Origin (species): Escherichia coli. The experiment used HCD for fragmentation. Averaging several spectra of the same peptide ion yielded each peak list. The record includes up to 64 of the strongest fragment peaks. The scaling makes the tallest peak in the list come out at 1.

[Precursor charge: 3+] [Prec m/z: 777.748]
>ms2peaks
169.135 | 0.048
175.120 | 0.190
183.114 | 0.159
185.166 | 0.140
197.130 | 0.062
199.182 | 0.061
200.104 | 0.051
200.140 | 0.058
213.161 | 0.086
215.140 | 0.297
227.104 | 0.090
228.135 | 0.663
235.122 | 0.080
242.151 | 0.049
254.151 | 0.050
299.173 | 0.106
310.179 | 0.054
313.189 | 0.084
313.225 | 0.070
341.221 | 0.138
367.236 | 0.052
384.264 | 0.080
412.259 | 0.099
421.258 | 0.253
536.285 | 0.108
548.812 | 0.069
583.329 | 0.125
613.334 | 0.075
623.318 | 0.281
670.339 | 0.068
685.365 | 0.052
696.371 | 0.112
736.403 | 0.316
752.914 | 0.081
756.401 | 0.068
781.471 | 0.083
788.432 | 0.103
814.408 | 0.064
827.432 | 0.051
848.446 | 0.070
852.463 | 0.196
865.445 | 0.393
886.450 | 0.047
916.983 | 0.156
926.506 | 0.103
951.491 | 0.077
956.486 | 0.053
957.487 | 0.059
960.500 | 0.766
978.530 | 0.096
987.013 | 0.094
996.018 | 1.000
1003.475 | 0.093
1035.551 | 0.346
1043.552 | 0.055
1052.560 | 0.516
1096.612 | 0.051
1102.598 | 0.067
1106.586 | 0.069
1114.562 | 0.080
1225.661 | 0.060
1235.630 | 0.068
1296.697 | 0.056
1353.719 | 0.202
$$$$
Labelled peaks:
175.12  y1 +R
421.26  y3 +FV
536.29  y4 +D
623.32  y5 +S
736.40  y6 +L
865.45  y7 +E
978.53  y8 +I
1035.55  y9 +G
1106.59  y10 +A
1235.63  y11 +E
696.37  y12++ +R
752.91  y13++ +L
788.43  y14++ +A
852.46  y15++ +Q
916.98  y16++ +E
960.50  y17++ +S
996.02  y18++ +A
1052.56  y19++ +L
228.14  b3 +GAV
341.22  b4 +L
412.26  b5 +A
827.43  b9
1096.61  b11 +LR
548.81  b11++
1225.66  b12 +E
613.33  b12++
1296.70  b13 +A
1353.72  b14 +G
951.49  y17-H2O++
987.01  y18-H2O++
1043.55  y19-H2O++
200.14  a3
313.23  a4
384.26  a5
185.17  int. VL-CO
200.10  int. QA
213.16  int. VL
242.15  int. AGI
313.19  int. QAL
First choice: GAVLASEQALREAGIELSDFVR, confident, 99%
Modifications: none
Formula: C101H167N29O34
Monoisotopic mass: 2330.2230 Da
Bonds covered: 18 of 21
Protein: NH(3)-dependent NAD(+) synthetase (nadE, P18843)
Position in protein: 113-134
Species: Escherichia coli